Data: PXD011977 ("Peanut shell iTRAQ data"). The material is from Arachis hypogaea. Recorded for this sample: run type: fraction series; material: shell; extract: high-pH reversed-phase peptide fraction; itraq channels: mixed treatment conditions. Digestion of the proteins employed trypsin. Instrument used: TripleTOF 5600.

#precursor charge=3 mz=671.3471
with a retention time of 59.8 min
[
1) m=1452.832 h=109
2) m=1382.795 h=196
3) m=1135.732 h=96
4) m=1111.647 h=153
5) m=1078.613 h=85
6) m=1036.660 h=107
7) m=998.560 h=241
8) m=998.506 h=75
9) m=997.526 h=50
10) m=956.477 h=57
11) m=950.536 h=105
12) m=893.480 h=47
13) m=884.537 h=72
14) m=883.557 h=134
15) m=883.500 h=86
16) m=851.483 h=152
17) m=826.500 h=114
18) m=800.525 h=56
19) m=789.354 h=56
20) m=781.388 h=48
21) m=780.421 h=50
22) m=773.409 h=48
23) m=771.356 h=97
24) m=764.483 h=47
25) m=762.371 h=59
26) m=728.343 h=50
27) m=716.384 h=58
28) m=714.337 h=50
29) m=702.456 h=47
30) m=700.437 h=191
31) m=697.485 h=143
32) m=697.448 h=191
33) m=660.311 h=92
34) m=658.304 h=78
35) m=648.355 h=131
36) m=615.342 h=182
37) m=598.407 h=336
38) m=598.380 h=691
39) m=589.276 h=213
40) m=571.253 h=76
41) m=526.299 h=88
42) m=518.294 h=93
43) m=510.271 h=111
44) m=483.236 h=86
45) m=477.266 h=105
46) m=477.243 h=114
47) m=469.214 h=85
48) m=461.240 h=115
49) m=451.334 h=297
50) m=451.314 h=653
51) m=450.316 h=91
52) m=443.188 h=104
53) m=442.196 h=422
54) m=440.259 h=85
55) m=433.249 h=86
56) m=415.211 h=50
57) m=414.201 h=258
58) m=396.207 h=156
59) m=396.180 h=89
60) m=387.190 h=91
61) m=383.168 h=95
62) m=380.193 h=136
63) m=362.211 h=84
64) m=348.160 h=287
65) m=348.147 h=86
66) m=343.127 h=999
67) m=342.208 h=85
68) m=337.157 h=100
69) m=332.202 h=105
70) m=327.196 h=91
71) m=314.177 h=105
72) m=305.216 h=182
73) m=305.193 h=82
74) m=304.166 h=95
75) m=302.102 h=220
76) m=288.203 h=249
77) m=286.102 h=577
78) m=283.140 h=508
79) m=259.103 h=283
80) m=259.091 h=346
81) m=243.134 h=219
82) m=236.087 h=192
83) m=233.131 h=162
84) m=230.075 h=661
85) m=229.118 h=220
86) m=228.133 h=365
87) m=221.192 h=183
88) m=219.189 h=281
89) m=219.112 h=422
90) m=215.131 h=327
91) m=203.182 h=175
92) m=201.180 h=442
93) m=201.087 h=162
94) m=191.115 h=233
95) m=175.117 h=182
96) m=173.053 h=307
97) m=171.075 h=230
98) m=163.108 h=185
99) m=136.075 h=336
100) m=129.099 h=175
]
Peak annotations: 451.314 [y(1) +K[+304.2054]], 598.380 [y(2) +F], 697.448 [y(3) +V], 826.500 [y(4) +E], 883.500 [y(5) +G], 998.560 [y(6) +D], 1111.647 [y(7) +L], 171.075 [b(2) +[+42.0106]-AG], 433.249 [y(5)-H2O++], 571.253 [b(6)-NH3]
Proposed sequence: [+42.0106]-AGNGVFAEILDGEVFK[+304.2054]
Conf.: 90%
Not ruled out: none close
PTMs: acetylation on the N-terminus and an iTRAQ 8-plex tag on K16 | Formula: C85[13C]7H142N21[15N]O28 | Calculated mass: 2011.0569 Da | Mass error: -18.6 ppm | Matched intensity: 14% | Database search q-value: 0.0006